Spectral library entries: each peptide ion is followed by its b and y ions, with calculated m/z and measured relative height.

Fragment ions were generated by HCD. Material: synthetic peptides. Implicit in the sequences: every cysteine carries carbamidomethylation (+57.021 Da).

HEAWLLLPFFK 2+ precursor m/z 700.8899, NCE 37
147.113|220 [y1]
267.109|739 [b2]
294.181|639 [y2]
319.158|10 [b5^2]
338.146|230 [b3]
375.700|20 [b6^2]
441.250|150 [y3]
524.225|160 [b4]
538.302|999 [y4]
637.309|330 [b5]
651.386|120 [y5]
750.393|420 [b6]
764.471|60 [y6]
863.477|230 [b7]
877.555|60 [y7]
960.530|10 [b8]
1063.634|30 [y8]
1134.671|60 [y9]
1263.714|20 [y10]

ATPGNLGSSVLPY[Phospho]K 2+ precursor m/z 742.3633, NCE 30
147.113|30 [y1]
173.092|30 [b2]
327.166|20 [b4]
390.142|30 [y2]
487.195|999 [y3]
600.279|190 [y4]
656.321|929 [y12^2]
699.348|20 [y5]
706.845|20 [y13^2]
786.380|30 [y6]
873.412|70 [y7]
930.433|290 [y8]
1043.517|70 [y9]
1157.560|30 [y10]
1214.582|70 [y11]
1311.634|110 [y12]

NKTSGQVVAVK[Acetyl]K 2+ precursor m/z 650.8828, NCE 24
147.113|120 [y1]
243.145|509 [b2]
317.218|310 [y2]
344.193|220 [b3]
407.725|20 [b8^2]
416.287|130 [y3]
431.225|100 [b4]
487.324|220 [y4]
488.246|20 [b5]
577.830|80 [b11^2]
586.392|130 [y5]
593.861|180 [y11^2]
616.305|70 [b6]
685.461|100 [y6]
715.373|100 [b7]
813.519|20 [y7]
814.442|150 [b8]
870.541|160 [y8]
885.479|120 [b9]
957.573|519 [y9]
984.547|240 [b10]
1058.620|999 [y10]
1154.653|130 [b11]

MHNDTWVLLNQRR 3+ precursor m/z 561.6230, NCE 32
175.119|50 [y1]
269.107|320 [b2]
383.150|20 [b3]
400.248|10 [y6^2]
449.783|10 [y7^2]
542.822|30 [y8^2]
573.322|10 [y4]
593.346|230 [y9^2]
650.860|190 [y10^2]
707.881|999 [y11^2]
776.411|220 [y12^2]
785.304|10 [b6]

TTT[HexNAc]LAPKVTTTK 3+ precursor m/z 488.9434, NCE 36
147.113|140 [y1]
175.108|350 [y3^2]
203.103|270 [b2]
248.160|110 [y2]
339.213|20 [y6^2]
349.208|80 [y3]
387.740|190 [y7^2]
423.258|120 [y8^2]
450.256|240 [y4]
479.800|80 [y9^2]
549.324|170 [y5]
631.864|110 [y10^2]
677.419|80 [y6]
774.472|999 [y7]
845.509|519 [y8]
958.593|170 [y9]

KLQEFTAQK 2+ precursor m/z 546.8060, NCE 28
147.113|367 [y1]
242.186|177 [b2]
275.171|101 [y2]
346.208|139 [y3]
370.245|114 [b3]
374.205|25 [b6^2]
409.724|25 [b7^2]
426.217|38 [y7^2]
447.256|139 [y4]
482.759|51 [y8^2]
499.287|63 [b4]
594.325|228 [y5]
646.356|101 [b5]
723.367|379 [y6]
747.404|164 [b6]
818.441|367 [b7]
851.426|911 [y7]
946.499|329 [b8]
964.510|999 [y8]

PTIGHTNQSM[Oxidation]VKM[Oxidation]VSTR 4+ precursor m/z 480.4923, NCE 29
175.119|150 [y1]
199.108|250 [b2]
253.640|200 [b5^2]
304.164|150 [b6^2]
361.185|100 [b7^2]
363.199|200 [y3]
369.202|100 [y6^2]
425.214|100 [b8^2]
462.267|250 [y4]
468.730|100 [b9^2]
471.899|50 [y12^3]
506.272|100 [b5]
517.585|200 [y13^3]
535.770|150 [y9^2]
536.592|400 [y14^3]
542.248|100 [b10^2]
574.287|649 [y15^3]
591.782|50 [b11^2]
599.800|150 [y10^2]
607.970|999 [y16^3]
609.302|400 [y5]
656.821|300 [y11^2]
707.345|250 [y12^2]
737.397|50 [y6]
804.385|150 [y14^2]

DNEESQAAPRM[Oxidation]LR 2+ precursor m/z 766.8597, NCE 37
175.119|999 [y1]
230.077|930 [b2]
288.203|241 [y2]
359.120|689 [b3]
380.218|34 [y6^2]
415.737|34 [y7^2]
435.238|34 [y3]
479.766|34 [y8^2]
488.162|379 [b4]
523.282|276 [y9^2]
575.194|172 [b5]
587.803|172 [y10^2]
652.325|34 [y11^2]
688.392|69 [y5]
703.253|69 [b6]
709.346|586 [y12^2]
774.290|172 [b7]
845.327|69 [b8]
1098.481|69 [b10]

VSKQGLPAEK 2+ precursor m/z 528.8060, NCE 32
147.113|310 [y1]
187.108|140 [b2]
276.155|150 [y2]
315.203|90 [b3]
347.193|80 [y3]
435.756|809 [y8^2]
443.261|210 [b4]
444.245|999 [y4]
479.272|859 [y9^2]
500.283|20 [b5]
557.329|90 [y5]
613.367|190 [b6]
614.351|789 [y6]
742.409|659 [y7]
781.457|60 [b8]
870.504|260 [y8]
910.499|80 [b9]
957.536|160 [y9]